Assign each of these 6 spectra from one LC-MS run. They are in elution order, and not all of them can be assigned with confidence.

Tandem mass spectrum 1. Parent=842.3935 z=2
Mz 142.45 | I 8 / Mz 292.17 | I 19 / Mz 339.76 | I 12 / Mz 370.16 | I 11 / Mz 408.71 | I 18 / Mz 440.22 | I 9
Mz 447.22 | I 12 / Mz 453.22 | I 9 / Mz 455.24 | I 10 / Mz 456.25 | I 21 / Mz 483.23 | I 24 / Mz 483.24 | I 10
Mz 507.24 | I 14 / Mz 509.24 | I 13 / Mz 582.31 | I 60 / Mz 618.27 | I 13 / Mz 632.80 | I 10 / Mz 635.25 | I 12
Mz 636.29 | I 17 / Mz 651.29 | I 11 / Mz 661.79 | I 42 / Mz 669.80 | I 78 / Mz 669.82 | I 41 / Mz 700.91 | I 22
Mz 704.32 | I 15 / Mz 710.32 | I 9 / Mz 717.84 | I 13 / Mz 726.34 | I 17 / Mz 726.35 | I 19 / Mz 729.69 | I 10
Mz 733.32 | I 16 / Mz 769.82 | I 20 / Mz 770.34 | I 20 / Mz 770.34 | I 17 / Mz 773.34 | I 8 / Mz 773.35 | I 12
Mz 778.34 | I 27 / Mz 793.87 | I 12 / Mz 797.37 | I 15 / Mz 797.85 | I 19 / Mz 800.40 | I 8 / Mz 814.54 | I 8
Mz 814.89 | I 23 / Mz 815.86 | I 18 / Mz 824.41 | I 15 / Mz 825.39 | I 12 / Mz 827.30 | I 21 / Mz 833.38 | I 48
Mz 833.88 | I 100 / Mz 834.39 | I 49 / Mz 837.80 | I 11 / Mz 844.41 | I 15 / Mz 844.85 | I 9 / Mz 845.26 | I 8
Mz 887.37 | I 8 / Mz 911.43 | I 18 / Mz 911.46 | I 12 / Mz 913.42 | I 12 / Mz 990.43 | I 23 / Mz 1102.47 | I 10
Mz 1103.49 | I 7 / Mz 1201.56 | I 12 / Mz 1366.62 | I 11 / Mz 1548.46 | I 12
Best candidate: TMLHVNSQHESEGSK
Probability correct: 0.99
Formula: C68H110N22O26S
Bonds covered: 8 of 14
Organism: Mus musculus
Matched peaks: 507.24 is y5, 636.29 is y6, 773.34 is y7, 1102.47 is y10, 1201.56 is y11, 669.80 is y12^2+, 726.35 is y13^2+, 483.23 is b4, 582.31 is b5, 911.43 is b8, 632.80 is b11^2+, 618.27 is y6-H2O, 717.84 is y13-NH3^2+, 447.22 is b8-H2O^2+, 455.24 is a4, 833.38 is precursor-H2O^2+, 833.88 is precursor-NH3^2+

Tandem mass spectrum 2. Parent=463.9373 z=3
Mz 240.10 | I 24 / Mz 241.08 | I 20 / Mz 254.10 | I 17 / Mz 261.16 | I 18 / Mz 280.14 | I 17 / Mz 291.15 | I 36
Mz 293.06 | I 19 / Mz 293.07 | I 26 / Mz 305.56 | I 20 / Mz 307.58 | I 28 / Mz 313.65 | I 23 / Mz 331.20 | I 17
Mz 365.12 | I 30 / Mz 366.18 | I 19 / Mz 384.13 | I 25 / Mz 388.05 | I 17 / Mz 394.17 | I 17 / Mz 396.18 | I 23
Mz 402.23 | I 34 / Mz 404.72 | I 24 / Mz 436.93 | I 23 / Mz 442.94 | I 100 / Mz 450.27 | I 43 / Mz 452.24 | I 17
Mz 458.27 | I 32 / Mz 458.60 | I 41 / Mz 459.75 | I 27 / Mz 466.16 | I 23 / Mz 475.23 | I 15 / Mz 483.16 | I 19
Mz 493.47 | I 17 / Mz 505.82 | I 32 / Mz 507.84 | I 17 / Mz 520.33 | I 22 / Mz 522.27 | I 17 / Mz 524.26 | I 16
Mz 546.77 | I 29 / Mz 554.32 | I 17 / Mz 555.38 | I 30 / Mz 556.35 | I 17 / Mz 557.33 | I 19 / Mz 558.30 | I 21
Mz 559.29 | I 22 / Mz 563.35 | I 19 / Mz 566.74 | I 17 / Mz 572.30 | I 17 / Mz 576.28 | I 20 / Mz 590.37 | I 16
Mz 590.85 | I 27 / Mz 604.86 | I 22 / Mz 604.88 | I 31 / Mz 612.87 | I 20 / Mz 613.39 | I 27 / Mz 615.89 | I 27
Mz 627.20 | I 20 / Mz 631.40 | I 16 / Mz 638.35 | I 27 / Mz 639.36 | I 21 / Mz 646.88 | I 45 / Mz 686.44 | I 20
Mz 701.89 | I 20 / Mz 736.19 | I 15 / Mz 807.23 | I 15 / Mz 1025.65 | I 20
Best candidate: PNTAMKKKVLLM[Oxidation]
Probability correct: 0.80
Close rivals: PNTAM[Oxidation]KKKVLLM (0.10)
The fragments leave the site open.
Organism: Mus musculus
Matched peaks for the leading candidate: 646.88 is y11^2+, 450.27 is b8^2+, 556.35 is b10^2+, 612.87 is b11^2+, 555.38 is y5-CH4SO, 638.35 is y11-NH3^2+, 366.18 is b4-H2O, 313.65 is b6-NH3^2+, 458.27 is precursor-NH3^3+

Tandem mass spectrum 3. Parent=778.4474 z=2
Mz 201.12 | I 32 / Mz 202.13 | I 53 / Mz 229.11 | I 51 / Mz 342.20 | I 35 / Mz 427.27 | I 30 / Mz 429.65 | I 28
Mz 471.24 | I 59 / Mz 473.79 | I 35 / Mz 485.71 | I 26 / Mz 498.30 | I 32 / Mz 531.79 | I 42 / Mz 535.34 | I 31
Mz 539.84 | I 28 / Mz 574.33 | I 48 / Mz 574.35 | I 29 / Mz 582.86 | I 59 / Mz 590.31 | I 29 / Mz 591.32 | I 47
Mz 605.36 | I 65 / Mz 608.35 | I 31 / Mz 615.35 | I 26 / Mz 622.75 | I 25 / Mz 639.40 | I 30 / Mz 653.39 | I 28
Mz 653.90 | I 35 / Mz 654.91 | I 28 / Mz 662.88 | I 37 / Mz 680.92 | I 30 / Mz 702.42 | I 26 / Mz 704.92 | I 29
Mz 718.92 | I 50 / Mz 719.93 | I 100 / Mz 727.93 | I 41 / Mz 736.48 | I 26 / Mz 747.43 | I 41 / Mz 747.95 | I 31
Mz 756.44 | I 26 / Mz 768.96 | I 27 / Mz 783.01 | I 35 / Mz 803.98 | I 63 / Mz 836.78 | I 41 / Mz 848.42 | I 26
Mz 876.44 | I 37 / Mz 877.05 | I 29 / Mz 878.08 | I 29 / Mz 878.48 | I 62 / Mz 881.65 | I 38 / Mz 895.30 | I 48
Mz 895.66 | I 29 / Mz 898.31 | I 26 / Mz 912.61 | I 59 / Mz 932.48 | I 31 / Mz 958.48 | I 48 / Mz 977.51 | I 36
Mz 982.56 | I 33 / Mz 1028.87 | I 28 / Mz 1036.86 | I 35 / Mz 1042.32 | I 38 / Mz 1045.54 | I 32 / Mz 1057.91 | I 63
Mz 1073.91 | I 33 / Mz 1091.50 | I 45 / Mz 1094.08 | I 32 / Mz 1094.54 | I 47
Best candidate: DILEVRQKPILMT
Probability correct: 0.98
Formula: C69H122N18O20S
Bonds covered: 7 of 12
Matched peaks: 574.33 is y5, 702.42 is y6, 229.11 is b2, 342.20 is b3, 471.24 is b4, 982.56 is b8, 653.39 is b11^2+, 718.92 is b12^2+, 531.79 is b9-NH3^2+, 201.12 is a2, 653.90 is b11^2+ M+1

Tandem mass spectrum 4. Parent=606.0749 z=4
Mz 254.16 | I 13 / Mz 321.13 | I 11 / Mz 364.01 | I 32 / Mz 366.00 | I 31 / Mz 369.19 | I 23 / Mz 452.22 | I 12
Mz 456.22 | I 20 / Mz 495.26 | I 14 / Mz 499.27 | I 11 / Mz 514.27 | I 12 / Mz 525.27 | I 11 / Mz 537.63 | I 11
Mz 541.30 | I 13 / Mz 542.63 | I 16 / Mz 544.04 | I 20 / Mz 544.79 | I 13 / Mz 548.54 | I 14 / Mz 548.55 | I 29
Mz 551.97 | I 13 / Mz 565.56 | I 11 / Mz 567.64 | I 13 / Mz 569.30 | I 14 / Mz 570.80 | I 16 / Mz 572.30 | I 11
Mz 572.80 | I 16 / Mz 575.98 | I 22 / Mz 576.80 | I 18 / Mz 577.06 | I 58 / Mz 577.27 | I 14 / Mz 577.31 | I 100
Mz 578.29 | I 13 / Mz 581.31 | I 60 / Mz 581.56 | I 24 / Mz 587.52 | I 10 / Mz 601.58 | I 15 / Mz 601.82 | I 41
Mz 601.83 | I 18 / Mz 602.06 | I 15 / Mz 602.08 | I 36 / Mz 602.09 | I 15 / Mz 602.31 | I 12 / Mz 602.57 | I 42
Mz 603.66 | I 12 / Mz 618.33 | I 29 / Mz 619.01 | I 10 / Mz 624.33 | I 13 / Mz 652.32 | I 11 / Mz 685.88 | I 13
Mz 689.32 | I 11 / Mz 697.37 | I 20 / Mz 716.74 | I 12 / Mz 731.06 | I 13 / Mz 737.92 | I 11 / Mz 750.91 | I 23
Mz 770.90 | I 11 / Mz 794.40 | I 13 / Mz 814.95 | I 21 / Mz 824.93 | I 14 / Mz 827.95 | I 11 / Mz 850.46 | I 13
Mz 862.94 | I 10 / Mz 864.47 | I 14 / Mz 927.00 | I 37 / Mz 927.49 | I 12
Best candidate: YGRFQAAKELRGYLAQLSHNV
Probability correct: 0.90
Formula: C109H169N33O30
Bonds covered: 9 of 20
Organism: Mus musculus
Matched peaks: 369.19 is y3, 456.22 is y4, 569.30 is y5, 697.37 is y6, 685.88 is y12^2+, 652.32 is b5, 794.40 is b7, 770.90 is b13^2+, 514.27 is b13^3+, 551.97 is b14^3+, 927.00 is b16^2+, 618.33 is b16^3+, 864.47 is y8-NH3, 601.58 is precursor-H2O^4+, 601.82 is precursor-NH3^4+, 452.22 is int. LSHN, 601.83 is precursor-H2O^4+ M+1, 602.08 is precursor-NH3^4+ M+1

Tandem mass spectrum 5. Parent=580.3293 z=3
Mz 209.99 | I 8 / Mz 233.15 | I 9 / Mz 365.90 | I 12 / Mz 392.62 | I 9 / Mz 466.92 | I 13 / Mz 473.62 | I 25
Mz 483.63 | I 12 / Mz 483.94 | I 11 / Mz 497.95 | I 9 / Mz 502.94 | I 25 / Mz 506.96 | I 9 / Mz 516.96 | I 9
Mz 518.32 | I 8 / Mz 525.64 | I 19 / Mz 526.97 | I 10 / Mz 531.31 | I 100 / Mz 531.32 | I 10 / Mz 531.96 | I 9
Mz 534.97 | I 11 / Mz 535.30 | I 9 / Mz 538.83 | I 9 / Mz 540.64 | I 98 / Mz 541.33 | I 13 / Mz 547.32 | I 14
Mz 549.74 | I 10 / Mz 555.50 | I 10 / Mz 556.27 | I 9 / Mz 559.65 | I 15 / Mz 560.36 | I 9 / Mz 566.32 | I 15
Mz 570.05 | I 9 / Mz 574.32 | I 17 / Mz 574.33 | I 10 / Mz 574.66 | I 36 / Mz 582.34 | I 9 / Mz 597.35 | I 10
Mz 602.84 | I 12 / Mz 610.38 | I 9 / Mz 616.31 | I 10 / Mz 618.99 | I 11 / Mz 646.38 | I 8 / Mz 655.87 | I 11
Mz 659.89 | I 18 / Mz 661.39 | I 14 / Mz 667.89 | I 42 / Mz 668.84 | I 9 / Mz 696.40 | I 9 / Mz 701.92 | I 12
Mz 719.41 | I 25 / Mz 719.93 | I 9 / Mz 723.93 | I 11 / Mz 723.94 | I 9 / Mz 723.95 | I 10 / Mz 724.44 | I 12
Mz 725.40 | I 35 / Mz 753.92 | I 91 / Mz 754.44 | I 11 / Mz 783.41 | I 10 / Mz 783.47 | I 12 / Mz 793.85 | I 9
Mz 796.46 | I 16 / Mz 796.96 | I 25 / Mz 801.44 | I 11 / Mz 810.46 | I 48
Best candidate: [Acetyl]-MKKFNFRKVLDGLT
Probability correct: 0.90
Formula: C80H131N21O20S
Bonds covered: 6 of 13
Organism: Mus musculus
Matched peaks: 233.15 is y2, 719.41 is y12^2+, 783.47 is y13^2+, 667.89 is b10^2+, 725.40 is b11^2+, 753.92 is b12^2+, 810.46 is b13^2+, 602.84 is b9-NH3^2+, 801.44 is b13-H2O^2+, 574.32 is precursor-H2O^3+, 574.66 is precursor-NH3^3+

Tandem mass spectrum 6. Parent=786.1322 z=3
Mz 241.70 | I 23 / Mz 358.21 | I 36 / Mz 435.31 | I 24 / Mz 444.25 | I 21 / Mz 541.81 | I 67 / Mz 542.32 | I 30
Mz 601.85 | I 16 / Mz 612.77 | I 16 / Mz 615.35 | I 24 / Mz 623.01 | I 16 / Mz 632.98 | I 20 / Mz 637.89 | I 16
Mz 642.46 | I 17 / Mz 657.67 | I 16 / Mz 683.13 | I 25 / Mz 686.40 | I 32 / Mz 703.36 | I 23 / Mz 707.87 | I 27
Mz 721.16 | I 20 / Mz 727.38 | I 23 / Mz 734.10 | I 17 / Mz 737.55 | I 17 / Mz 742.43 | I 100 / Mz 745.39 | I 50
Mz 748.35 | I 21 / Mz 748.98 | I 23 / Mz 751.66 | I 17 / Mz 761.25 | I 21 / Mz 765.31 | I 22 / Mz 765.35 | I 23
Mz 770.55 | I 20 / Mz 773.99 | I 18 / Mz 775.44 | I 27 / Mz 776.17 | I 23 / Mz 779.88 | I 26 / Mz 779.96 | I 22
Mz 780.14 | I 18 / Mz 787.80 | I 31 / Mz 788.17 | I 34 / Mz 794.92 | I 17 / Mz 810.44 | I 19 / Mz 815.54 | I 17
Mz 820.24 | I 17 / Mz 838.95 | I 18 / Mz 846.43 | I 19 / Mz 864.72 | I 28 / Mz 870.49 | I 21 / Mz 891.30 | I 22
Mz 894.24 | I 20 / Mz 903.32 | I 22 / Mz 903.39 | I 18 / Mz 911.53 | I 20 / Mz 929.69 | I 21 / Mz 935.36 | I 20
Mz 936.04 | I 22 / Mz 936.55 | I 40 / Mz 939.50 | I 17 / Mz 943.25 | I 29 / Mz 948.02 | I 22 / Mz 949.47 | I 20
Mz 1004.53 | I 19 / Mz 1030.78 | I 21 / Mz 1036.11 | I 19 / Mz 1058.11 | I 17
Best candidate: SAKAKELASPVFEEVKKLVGIL
Probability correct: 0.90
Formula: C109H186N26O31
Bonds covered: 7 of 21
Organism: Mus musculus
Matched peaks: 642.46 is y6, 770.55 is y7, 435.31 is y8^2+, 637.89 is y11^2+, 936.04 is y17^2+, 358.21 is b4, 615.35 is b6, 541.81 is b11^2+, 780.14 is precursor-H2O^3+, 936.55 is y17^2+ M+1

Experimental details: organism=Mus musculus. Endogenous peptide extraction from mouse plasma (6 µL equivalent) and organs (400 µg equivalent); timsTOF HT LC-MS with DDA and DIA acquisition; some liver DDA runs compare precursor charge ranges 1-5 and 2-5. Conditions of this sample: material: cerebellum; extract: endogenous peptide extract. The spectra come from peptides that were not subjected to protease digestion. These spectra were measured on timsTOF HT.